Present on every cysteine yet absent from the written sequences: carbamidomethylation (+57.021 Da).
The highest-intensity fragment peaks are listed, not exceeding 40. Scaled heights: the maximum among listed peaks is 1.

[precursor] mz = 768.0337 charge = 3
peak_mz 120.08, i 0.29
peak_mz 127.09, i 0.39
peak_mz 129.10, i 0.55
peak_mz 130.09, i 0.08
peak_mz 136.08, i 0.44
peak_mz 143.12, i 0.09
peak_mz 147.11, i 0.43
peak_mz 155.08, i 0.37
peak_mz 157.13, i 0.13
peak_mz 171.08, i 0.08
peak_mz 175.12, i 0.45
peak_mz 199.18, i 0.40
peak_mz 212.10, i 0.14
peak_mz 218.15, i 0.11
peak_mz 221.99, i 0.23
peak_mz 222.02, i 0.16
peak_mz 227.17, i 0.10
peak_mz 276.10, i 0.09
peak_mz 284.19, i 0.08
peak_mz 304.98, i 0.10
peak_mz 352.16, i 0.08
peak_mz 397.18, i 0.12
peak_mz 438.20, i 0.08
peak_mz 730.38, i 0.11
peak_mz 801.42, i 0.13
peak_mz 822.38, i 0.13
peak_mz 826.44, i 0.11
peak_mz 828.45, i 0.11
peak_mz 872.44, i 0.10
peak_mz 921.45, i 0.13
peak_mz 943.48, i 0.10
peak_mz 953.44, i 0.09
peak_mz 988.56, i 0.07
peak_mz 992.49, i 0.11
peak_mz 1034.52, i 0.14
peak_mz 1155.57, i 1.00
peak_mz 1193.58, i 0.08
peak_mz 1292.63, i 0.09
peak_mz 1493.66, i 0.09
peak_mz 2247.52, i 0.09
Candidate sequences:
#1 GPGGGAGGTGPLMHPDAAAAAAAAAER (confidence 0.90)
Bond coverage: 9 of 26
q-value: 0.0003
Assigned peaks:
127.09 a2
155.08 b2
175.12 y1
212.10 b3
397.18 b6
730.38 y8
801.42 y9
822.38 b20^2+
1155.57 y13
1292.63 y14

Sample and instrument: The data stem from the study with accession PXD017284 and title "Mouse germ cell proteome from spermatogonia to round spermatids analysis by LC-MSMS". Sampled organism(s): Mus musculus. Recorded for this sample: material: male germ cells; fraction: fraction 2. Digestion: trypsin. Acquisition details: instrument Q Exactive HF, fragmentation HCD.